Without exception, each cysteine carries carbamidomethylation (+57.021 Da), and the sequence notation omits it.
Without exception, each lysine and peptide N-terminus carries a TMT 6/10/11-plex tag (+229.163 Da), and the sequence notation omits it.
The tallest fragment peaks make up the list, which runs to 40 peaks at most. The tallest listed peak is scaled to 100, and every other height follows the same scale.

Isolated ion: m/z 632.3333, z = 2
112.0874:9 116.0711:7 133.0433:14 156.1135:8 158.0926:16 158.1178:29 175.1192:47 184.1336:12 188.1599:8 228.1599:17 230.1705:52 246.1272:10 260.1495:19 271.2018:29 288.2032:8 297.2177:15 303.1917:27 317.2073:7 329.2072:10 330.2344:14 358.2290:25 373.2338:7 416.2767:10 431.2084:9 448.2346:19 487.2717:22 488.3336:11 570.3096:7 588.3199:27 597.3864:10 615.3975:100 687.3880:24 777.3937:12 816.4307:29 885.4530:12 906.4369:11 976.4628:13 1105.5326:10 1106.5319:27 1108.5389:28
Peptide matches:
- QETVECLR - high, 99%
Chemical formula: C49[13C]4H91N14[15N]O18S | Calculated monoisotopic mass: 1262.6492 Da | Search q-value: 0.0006
Explained peaks:
112.0874 9 R-NH3 immonium
116.0711 7 n/a
133.0433 14 C(cam) immonium
156.1135 8 n/a
158.0926 16 y1-NH3
158.1178 29 n/a
175.1192 47 y1
184.1336 12 n/a
188.1599 8 n/a
228.1599 17 n/a
230.1705 52 whole tag
246.1272 10 n/a
260.1495 19 n/a
271.2018 29 n/a
288.2032 8 y2
297.2177 15 n/a
303.1917 27 n/a
317.2073 7 n/a
329.2072 10 n/a
330.2344 14 a1
358.2290 25 b1
373.2338 7 n/a
416.2767 10 n/a
431.2084 9 y3-NH3
448.2346 19 y3
487.2717 22 b2
488.3336 11 n/a
570.3096 7 b3-H2O
588.3199 27 b3
597.3864 10 n/a
615.3975 100 n/a
687.3880 24 b4
777.3937 12 y6
816.4307 29 b5
885.4530 12 n/a
906.4369 11 y7
976.4628 13 b6
1105.5326 10 n/a
1106.5319 27 n/a
1108.5389 28 n/a

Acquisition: The sample was obtained from Mus musculus. The sample: strain: C57BL/6 background; material: tibialis anterior muscle; health: mixed: healthy and Duchenne muscular dystrophy models; time: 16 weeks of age; multiplexed genotypes: wild type, mdx, mdx52 (3 mice each); fraction: IEF fraction 46. The protease here was trypsin. Instrument used: Q Exactive. Fragmentation used: HCD.